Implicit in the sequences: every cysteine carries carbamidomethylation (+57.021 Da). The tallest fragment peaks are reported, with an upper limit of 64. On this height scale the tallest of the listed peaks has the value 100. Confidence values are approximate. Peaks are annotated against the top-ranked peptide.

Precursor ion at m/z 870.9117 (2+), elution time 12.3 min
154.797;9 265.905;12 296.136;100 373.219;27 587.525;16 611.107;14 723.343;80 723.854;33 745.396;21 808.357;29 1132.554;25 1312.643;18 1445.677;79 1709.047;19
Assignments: 373.22 y(3), 1132.55 y(10), 1445.68 y(13), 723.34 y(13)++, 296.14 b(3)
Candidate: TGHPSEGSKDEKDTPR
Confidence in the match: 0.90
Not ruled out: none in contention
Mods: none
Formula: C70H113N23O29
Monoisotopic mass: 1739.8075 Da
Explained intensity: 64%
Backbone bonds with an ion: 3 of 15
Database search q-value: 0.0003
Stretches of unproven order: T1-H3, P4-E6, G7-D13, T14-R16

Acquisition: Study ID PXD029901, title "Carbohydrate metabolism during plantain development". Sample source (organism): Musa AAB Group. Conditions of this sample: material: fruit pulp; extract: phenol extraction, ammonium acetate precipitation, tryptic digest. The proteins were cleaved with trypsin. Spectra were acquired on Q Exactive.